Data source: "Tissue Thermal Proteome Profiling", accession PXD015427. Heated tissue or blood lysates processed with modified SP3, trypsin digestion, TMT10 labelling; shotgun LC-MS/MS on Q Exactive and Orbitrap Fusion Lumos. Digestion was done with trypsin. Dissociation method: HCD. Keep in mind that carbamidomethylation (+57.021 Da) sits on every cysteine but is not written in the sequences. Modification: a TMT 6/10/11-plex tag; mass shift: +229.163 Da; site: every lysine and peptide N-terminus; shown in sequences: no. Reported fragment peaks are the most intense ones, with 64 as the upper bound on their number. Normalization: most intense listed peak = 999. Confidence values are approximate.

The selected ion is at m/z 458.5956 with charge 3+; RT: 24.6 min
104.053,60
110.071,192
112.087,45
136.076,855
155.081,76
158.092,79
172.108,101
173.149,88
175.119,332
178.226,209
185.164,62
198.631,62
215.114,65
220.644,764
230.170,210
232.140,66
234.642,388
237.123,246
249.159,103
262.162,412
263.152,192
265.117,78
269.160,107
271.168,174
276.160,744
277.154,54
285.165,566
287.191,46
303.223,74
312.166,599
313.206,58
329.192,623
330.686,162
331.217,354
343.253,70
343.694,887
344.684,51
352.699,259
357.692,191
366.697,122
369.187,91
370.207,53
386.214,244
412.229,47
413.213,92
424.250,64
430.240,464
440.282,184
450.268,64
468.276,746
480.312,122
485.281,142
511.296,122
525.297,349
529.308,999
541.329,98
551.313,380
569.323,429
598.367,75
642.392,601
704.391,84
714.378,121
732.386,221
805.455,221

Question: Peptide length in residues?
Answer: 10 residues in total.

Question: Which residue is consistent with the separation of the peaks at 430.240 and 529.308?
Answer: The residue mass of valine (V) is 99.068, which matches the gap of 99.068.

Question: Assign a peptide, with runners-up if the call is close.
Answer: THTYIVTPGR (99%)

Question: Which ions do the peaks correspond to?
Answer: immonium H (110.07) | immonium R-NH3 (112.09) | immonium Y (136.08) | PG internal (155.08) | y1-NH3 (158.09) | y1 (175.12) | y2-NH3 (215.11) | tag ion (230.17) | y2 (232.14) | b2 2+ (234.64) | TY-CO internal (237.12) | YI-CO internal (249.16) | TY internal (265.12) | b3-H2O 2+ (276.16) | YI internal (277.15) | b3 2+ (285.17) | a1 (303.22) | y3-NH3 (312.17) | y3 (329.19) | b1 (331.22) | b4-H2O 2+ (357.69) | b4 2+ (366.70) | y4-H2O (412.23) | y4-NH3 (413.21) | y4 (430.24) | a2 (440.28) | b2-H2O (450.27) | b2 (468.28) | y5-H2O (511.30) | y5 (529.31) | a3 (541.33) | b3-H2O (551.31) | b3 (569.32) | y6 (642.39) | a4 (704.39) | b4-H2O (714.38) | b4 (732.39) | y7 (805.46)